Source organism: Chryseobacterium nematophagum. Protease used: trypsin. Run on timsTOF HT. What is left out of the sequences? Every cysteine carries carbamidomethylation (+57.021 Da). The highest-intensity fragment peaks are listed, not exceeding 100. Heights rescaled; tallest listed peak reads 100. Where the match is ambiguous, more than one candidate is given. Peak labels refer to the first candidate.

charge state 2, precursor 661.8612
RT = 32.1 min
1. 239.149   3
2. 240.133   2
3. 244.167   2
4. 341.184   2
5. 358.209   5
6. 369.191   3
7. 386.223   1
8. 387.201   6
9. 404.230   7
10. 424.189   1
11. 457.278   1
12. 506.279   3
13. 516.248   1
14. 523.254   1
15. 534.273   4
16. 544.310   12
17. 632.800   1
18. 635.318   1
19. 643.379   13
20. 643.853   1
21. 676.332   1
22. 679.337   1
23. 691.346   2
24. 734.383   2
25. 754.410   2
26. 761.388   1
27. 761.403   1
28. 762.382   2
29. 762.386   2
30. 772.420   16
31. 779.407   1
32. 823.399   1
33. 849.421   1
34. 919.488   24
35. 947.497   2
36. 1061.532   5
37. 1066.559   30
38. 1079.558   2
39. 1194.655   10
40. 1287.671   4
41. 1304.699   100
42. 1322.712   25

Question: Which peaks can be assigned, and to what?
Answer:
  1066.56 y9
  1322.71 precursor
  919.49 y8
  772.42 y7
  643.38 y6
  544.31 y5
  1194.66 y10
  404.23 b3
  387.20 b3-NH3
  358.21 y3
  534.27 b4-NH3
  239.15 b2-H2O
  947.50 b8-H2O
  244.17 y2
  240.13 b2-NH3
  762.38 b6-NH3
  341.18 y3-NH3
  1079.56 b9
  754.41 y7-H2O
  457.28 y4
  849.42 b7-NH3
  523.25 internal FFEV
  779.41 b6
  424.19 internal FFE
  386.22 b3-H2O
  761.40 b6-H2O

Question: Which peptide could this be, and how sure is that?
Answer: QKFFEVSVNPK, probability 99%

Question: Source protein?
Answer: Thiol-activated cytolysin (D1631_01225, A0A3M7TBS8), residues 219 to 229; the same sequence is also encoded elsewhere (other genes: 1).

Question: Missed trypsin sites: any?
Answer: The enzyme failed to cut after K2, giving a count of 1.